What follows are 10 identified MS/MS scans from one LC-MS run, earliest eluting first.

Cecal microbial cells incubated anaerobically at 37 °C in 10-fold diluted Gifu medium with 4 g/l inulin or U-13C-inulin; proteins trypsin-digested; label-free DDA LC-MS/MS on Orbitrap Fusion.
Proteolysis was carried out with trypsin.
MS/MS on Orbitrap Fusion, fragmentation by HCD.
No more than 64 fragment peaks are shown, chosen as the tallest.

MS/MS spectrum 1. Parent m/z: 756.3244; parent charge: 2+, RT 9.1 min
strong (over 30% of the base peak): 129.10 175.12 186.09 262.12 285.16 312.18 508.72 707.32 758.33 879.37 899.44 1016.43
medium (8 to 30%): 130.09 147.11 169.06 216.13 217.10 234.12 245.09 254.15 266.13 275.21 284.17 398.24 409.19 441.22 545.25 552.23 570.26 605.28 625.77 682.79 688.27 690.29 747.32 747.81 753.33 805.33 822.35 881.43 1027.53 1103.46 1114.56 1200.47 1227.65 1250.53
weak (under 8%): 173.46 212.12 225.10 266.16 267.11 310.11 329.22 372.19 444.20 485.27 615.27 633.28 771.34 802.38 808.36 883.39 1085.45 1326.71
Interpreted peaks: 175.12 = y(1) | 225.10 = int SH | 234.12 = a(2) | 245.09 = b(2)-NH3 | 262.12 = b(2) | 267.11 = int HE | 310.11 = int HGD | 312.18 = y(2) | 409.19 = b(3) | 441.22 = y(3) | 508.72 = y(8)++ | 552.23 = y(9)++ | 570.26 = y(4) | 605.28 = a(5) | 615.27 = b(5)-H2O | 625.77 = y(10)++ | 633.28 = b(5) | 682.79 = y(11)++ | 707.32 = y(5) | 747.32 = precursor-H2O++ | 747.81 = precursor-NH3++ | 805.33 = b(7) | 822.35 = y(6) | 879.37 = y(7) | 1016.43 = y(8) | 1085.45 = y(9)-H2O | 1103.46 = y(9) | 1200.47 = b(10) | 1250.53 = y(10)
Putative peptide: FNFSHGDHEEHR
Estimated confidence: very strong

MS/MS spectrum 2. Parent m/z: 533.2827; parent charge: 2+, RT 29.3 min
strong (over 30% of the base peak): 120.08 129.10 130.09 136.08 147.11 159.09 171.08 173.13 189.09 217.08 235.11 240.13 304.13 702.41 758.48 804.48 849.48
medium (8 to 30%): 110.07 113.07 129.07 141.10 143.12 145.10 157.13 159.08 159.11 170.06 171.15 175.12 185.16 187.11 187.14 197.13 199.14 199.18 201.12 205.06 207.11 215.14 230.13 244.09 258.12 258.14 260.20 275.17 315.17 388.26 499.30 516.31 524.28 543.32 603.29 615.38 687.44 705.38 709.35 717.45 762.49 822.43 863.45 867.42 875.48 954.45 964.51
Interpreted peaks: 120.08 = immonium F | 129.10 = y(1)-H2O | 130.09 = y(1)-NH3 | 147.11 = y(1) | 189.09 = a(2) | 217.08 = b(2) | 258.14 = y(2)-NH3 | 275.17 = y(2) | 315.17 = int SVQ | 388.26 = y(3) | 516.31 = y(4) | 524.28 = precursor-H2O++ | 615.38 = y(5) | 702.41 = y(6) | 849.48 = y(7) | 964.51 = y(8)
Putative peptide: TDFSVQLQK
Estimated confidence: very strong

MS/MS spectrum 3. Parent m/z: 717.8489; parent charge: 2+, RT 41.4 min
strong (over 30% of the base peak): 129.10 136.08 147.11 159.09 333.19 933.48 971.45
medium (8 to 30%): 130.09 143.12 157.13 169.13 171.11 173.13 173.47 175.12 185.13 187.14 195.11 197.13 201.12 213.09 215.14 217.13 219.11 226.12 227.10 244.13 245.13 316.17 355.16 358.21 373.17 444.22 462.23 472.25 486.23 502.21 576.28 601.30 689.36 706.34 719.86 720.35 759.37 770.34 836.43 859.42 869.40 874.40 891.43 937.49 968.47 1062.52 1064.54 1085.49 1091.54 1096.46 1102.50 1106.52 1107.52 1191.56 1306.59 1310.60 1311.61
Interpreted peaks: 129.10 = y(1)-H2O | 130.09 = y(1)-NH3 | 147.11 = y(1) | 159.09 = immonium W | 217.13 = int PF-CO | 226.12 = b(2)-H2O | 227.10 = b(2)-NH3 | 244.13 = b(2) | 245.13 = int PF | 316.17 = y(2)-NH3 | 333.19 = y(2) | 355.16 = b(3)-H2O | 358.21 = int PFL | 373.17 = b(3) | 444.22 = y(3)-H2O | 462.23 = y(3) | 472.25 = int PFLN | 502.21 = b(4) | 576.28 = y(4) | 601.30 = int PFLNE | 689.36 = y(5) | 836.43 = y(6) | 859.42 = b(7) | 933.48 = y(7) | 1062.52 = y(8) | 1102.50 = b(9) | 1191.56 = y(9) | 1306.59 = y(10)
Putative peptide: KDEEPFLNEWK
Estimated confidence: very strong

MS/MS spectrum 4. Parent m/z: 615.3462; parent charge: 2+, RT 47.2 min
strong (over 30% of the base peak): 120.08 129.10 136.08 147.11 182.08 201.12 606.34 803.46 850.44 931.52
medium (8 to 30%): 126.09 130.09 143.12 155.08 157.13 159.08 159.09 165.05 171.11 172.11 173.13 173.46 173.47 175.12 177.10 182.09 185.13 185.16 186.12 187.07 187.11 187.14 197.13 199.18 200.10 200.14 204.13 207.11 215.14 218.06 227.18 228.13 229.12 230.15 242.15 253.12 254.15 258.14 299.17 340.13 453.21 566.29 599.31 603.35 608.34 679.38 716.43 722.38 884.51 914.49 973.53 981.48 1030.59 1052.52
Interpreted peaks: 172.11 = a(2) | 175.12 = y(1) | 182.09 = b(2)-H2O | 200.10 = b(2) | 299.17 = b(3) | 603.35 = y(5) | 606.34 = precursor-H2O++ | 716.43 = y(6) | 803.46 = y(7) | 914.49 = y(8)-NH3 | 931.52 = y(8) | 1030.59 = y(9)
Putative peptide: QAVQSISDLIR
Estimated confidence: very strong

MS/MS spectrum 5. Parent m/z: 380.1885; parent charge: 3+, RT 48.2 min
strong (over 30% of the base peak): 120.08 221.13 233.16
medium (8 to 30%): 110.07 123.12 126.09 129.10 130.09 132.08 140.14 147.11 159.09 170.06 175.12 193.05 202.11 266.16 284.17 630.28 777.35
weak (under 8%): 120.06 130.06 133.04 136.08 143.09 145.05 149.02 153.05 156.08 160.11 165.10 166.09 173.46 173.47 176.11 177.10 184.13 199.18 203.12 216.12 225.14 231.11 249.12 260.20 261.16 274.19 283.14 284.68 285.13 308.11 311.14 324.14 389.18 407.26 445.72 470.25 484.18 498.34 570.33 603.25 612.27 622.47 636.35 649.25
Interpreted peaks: 110.07 = immonium H | 120.08 = immonium F | 129.10 = y(1)-H2O | 130.09 = y(1)-NH3 | 133.04 = immonium C(cam) | 147.11 = y(1) | 159.09 = immonium W | 221.13 = a(2) | 231.11 = b(2)-H2O | 233.16 = int FL-CO | 249.12 = b(2) | 261.16 = int FL | 266.16 = y(2)-H2O | 284.17 = y(2) | 308.11 = int FC(+57.02) | 324.14 = int WH | 389.18 = y(5)++ | 445.72 = y(6)++ | 470.25 = y(3) | 484.18 = int C(+57.02)WH | 612.27 = y(4)-H2O | 630.28 = y(4) | 777.35 = y(5)
Putative peptide: TFLFC(+57.02)WHK
Estimated confidence: very strong

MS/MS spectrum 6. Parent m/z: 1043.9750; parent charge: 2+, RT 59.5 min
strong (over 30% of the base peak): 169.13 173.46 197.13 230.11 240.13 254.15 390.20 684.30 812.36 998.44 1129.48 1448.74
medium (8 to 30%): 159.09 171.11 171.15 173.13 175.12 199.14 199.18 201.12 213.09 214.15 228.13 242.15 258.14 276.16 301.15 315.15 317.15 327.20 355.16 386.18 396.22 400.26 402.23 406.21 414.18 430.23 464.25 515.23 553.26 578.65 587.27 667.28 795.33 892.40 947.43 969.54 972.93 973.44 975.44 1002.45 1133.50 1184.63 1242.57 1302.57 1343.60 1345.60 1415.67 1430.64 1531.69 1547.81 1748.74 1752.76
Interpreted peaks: 159.09 = immonium W | 240.13 = b(3) | 254.15 = int PVG | 258.14 = y(2)-H2O | 276.16 = y(2) | 390.20 = y(3) | 396.22 = b(5) | 414.18 = int PVGC(+57.02) | 515.23 = int PVGC(+57.02)T | 553.26 = y(4) | 684.30 = y(5) | 795.33 = y(6)-NH3 | 812.36 = y(6) | 972.93 = y(16)++ | 973.44 = y(16)++ M+1 | 998.44 = y(7) | 1129.48 = y(8) | 1242.57 = y(9) | 1343.60 = y(10) | 1430.64 = y(11) | 1531.69 = y(12) | 1748.74 = y(14)
Putative peptide: AAPVGC(+57.02)TSTIMWQMYNEK
Estimated confidence: very strong

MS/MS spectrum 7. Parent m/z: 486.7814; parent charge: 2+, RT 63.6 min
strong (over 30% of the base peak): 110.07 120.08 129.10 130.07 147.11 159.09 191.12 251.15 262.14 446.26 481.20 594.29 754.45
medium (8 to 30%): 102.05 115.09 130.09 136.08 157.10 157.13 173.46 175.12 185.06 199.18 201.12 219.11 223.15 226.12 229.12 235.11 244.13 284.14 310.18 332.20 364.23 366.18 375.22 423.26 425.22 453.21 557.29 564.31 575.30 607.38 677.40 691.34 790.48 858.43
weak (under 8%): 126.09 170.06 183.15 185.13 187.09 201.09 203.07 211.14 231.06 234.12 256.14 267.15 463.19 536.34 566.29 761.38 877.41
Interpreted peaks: 120.08 = immonium F | 129.10 = y(1)-H2O | 130.09 = y(1)-NH3 | 136.08 = immonium Y | 147.11 = y(1) | 191.12 = a(2) | 219.11 = b(2) | 310.18 = y(2) | 332.20 = int FAL | 366.18 = b(3) | 423.26 = y(3) | 536.34 = y(4) | 607.38 = y(5) | 754.45 = y(6)
Putative peptide: AFFALLYK
Estimated confidence: very strong

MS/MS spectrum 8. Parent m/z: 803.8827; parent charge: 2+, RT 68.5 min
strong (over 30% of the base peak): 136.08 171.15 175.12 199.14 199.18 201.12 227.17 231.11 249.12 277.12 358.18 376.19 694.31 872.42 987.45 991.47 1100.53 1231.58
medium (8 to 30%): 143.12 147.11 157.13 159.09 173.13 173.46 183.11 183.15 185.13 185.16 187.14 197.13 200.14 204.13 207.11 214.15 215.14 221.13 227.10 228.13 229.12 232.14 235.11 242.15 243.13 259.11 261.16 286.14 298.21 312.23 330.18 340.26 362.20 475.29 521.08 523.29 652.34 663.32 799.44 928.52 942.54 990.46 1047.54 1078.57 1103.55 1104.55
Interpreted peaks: 136.08 = immonium Y | 175.12 = y(1) | 249.12 = a(2) | 259.11 = b(2)-H2O | 277.12 = b(2) | 286.14 = int LDG | 358.18 = b(3)-H2O | 376.19 = b(3) | 652.34 = y(6) | 872.42 = y(8) | 987.45 = y(9) | 1100.53 = y(10) | 1231.58 = y(11)
Putative peptide: EFVMLDGYSFAATR
Estimated confidence: very strong

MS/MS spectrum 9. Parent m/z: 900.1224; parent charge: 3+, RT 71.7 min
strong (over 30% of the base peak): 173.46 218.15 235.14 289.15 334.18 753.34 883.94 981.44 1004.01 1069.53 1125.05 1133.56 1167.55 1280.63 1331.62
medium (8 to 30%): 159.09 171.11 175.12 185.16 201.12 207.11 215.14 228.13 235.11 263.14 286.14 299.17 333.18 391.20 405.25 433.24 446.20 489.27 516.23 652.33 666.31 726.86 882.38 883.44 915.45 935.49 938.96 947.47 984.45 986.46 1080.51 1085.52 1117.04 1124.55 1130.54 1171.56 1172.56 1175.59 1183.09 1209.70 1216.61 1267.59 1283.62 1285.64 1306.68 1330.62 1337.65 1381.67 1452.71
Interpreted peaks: 171.11 = b(2) | 201.12 = y(2)-NH3 | 218.15 = y(2) | 286.14 = int VDA | 299.17 = int QGL | 333.18 = y(3) | 334.18 = b(3) | 391.20 = int YVQ | 405.25 = a(4) | 433.24 = b(4) | 489.27 = y(5) | 652.33 = y(6) | 883.44 = y(16)++ | 883.94 = b(16)-H2O++ | 938.96 = y(17)-NH3++ | 947.47 = y(17)++ | 1004.01 = y(18)++ | 1069.53 = y(19)++ | 1124.55 = y(20)-H2O++ | 1125.05 = b(20)-H2O++ | 1130.54 = y(10) | 1133.56 = y(20)++ | 1183.09 = y(21)++ | 1267.59 = y(11)
Putative peptide: VAYVQMLQSQGLLHDTYVYGVDAK
Estimated confidence: very strong

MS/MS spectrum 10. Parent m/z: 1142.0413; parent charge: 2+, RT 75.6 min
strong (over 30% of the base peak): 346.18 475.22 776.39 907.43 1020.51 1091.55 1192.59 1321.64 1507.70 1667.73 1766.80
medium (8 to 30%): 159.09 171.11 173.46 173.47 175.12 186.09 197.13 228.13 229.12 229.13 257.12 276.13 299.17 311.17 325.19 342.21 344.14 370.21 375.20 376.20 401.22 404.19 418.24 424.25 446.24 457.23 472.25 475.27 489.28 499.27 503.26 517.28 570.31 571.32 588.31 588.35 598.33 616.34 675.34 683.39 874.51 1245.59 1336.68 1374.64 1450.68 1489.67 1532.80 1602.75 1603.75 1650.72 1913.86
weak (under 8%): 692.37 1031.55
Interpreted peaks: 171.11 = b(2) | 175.12 = y(1) | 186.09 = int GAG | 257.12 = int GAGA | 276.13 = int GAF | 299.17 = b(4) | 342.21 = a(5) | 346.18 = y(3) | 370.21 = b(5) | 375.20 = int GAFV | 475.22 = y(4) | 489.28 = a(6) | 499.27 = b(6)-H2O | 517.28 = b(6) | 588.31 = y(5) | 588.35 = a(7) | 598.33 = b(7)-H2O | 616.34 = b(7) | 675.34 = y(6) | 907.43 = y(8) | 1020.51 = y(9) | 1091.55 = y(10) | 1192.59 = y(11) | 1321.64 = y(12) | 1450.68 = y(13) | 1489.67 = b(15)-H2O | 1650.72 = y(15)-NH3 | 1667.73 = y(15) | 1766.80 = y(16) | 1913.86 = y(17)
Putative peptide: LGAGAFVC(+57.02)GEETALMTSIEGNR
Estimated confidence: very strong